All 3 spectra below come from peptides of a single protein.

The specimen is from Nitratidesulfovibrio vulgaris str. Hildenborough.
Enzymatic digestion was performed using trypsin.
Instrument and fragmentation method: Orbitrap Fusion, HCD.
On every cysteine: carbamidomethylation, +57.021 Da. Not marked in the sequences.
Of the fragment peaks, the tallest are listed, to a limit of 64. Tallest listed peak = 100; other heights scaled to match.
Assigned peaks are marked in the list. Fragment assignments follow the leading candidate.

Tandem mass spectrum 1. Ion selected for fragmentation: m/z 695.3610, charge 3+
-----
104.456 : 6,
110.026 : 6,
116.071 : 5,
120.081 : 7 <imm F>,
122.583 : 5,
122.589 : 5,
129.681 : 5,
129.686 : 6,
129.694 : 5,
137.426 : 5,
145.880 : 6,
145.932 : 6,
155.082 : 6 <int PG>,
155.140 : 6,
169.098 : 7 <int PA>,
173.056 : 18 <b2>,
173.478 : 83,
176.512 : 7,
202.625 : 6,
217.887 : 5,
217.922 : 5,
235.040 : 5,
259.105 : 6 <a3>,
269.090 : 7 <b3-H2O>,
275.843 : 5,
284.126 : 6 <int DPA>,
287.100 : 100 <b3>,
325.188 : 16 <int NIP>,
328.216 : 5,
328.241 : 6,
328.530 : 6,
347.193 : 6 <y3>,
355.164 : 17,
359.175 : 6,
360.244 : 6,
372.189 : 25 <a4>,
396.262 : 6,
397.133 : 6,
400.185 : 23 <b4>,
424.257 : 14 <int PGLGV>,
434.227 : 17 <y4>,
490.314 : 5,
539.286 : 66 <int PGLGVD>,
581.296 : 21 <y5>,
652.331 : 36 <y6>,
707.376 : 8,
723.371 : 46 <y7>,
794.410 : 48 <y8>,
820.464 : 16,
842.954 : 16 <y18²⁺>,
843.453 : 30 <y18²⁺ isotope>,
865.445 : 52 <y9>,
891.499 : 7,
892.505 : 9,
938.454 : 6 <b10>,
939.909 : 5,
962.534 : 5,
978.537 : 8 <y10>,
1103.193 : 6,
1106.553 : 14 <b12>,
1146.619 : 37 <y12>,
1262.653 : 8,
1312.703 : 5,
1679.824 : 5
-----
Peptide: DGNIPGLGVDPALAAAAFSAEK (prob. 0.99)

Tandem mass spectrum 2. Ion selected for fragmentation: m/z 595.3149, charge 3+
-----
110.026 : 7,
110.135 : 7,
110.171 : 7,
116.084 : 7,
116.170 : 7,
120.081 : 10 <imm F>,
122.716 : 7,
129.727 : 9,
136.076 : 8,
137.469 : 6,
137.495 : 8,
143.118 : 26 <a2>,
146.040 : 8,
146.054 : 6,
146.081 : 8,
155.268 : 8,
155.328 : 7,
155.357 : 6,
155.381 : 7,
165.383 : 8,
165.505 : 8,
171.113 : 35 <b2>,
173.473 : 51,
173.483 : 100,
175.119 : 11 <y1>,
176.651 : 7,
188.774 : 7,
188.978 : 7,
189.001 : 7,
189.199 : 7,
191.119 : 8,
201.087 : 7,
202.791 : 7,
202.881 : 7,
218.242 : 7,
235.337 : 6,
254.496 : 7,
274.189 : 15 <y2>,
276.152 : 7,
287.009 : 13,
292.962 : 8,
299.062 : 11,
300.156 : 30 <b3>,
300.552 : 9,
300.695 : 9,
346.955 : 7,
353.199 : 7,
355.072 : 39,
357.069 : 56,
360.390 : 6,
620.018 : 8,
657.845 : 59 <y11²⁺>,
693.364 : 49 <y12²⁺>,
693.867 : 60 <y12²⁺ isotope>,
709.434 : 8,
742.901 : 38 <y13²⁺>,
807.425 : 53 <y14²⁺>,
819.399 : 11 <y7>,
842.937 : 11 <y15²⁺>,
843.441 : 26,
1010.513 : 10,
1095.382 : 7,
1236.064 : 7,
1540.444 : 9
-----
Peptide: VAEVAPERIPGFDEVR (prob. 0.99)

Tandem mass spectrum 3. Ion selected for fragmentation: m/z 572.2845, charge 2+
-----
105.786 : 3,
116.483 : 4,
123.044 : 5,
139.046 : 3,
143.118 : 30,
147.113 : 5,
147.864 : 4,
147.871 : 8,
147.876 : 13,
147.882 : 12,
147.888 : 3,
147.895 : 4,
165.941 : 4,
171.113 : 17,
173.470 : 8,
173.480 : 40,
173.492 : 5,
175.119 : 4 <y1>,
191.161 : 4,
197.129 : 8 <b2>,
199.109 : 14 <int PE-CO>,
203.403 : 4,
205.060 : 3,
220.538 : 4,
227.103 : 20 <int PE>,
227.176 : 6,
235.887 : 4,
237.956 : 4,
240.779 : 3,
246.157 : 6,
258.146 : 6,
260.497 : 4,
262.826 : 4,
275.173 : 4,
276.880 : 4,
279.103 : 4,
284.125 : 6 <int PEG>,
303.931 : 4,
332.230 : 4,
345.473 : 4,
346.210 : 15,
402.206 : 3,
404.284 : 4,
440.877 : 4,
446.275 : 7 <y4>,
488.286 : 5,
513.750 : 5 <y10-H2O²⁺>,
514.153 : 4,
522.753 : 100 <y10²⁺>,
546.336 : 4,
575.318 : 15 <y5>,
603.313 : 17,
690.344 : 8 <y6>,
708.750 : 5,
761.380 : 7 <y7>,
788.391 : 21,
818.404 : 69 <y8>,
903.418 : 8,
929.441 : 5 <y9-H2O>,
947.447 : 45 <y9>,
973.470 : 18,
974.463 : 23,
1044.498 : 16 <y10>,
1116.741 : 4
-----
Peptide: VPEGADEATVR (prob. 0.99)

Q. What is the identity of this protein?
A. Periplasmic chaperone PpiD (DVU_1065, Q72D64).

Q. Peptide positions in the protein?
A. VPEGADEATVR (277-287), VAEVAPERIPGFDEVR (472-487), DGNIPGLGVDPALAAAAFSAEK (536-557).

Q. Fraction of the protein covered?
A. Of the 629 residues in the protein, the peptides cover 49, or 8%.